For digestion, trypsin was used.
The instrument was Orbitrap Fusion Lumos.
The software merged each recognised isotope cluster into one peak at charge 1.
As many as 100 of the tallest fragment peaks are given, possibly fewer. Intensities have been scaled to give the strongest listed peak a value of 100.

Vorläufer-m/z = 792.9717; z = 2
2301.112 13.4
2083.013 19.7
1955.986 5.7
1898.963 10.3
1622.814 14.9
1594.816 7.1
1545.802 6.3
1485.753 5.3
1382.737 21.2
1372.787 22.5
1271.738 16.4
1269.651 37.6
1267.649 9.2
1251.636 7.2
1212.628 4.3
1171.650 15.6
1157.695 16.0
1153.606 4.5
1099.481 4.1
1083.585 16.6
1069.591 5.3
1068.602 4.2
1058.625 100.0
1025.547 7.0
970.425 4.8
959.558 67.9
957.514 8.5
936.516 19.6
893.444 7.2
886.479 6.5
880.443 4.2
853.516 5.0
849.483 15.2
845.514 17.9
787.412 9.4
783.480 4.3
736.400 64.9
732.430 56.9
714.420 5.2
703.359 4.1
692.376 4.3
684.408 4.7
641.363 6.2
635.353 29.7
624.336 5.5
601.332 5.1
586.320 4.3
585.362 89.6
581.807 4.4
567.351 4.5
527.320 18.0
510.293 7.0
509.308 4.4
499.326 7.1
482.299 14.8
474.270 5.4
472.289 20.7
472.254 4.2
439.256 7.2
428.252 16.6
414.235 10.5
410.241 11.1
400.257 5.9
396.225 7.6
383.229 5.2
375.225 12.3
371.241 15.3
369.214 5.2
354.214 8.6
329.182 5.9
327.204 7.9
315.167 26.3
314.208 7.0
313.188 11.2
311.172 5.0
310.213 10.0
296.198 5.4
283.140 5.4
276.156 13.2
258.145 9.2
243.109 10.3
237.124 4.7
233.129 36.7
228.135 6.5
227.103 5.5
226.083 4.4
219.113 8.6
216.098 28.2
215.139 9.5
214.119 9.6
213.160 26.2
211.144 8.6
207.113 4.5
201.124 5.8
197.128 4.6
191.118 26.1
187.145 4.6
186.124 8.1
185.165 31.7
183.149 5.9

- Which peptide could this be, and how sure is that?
    VLTNVVNIFPLVEK, very high

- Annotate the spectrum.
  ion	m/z
y2	276.156
y3	375.225
y5	585.362
y6	732.430
y7	845.514
y8	959.558
y9	1058.625
y10	1157.695
y11	1271.738
y12	1372.787
b2	213.160
b3	314.208
b4	428.252
b5	527.320
b8	853.516
y2-H2O	258.145
y5-H2O	567.351
y6-H2O	714.420
b3-H2O	296.198
b4-H2O	410.241
b5-H2O	509.308
b5-NH3	510.293
a2	185.165
a4	400.257
a5	499.326
int. PL-CO	183.149
int. NV-CO	186.124
int. LT-CO	187.145
int. LT-H2O	197.128
int. PL	211.144
int. NV	214.119
int. LT	215.139
int. TN	216.098
int. NI	228.135
int. PLV	310.213
int. LTN-H2O	311.172
int. NVV	313.188
int. TNV	315.167
int. VNI	327.204
int. LTN	329.182
int. TNVV	414.235
int. PLVE	439.256
int. NIFP	472.254
int. VNIF	474.270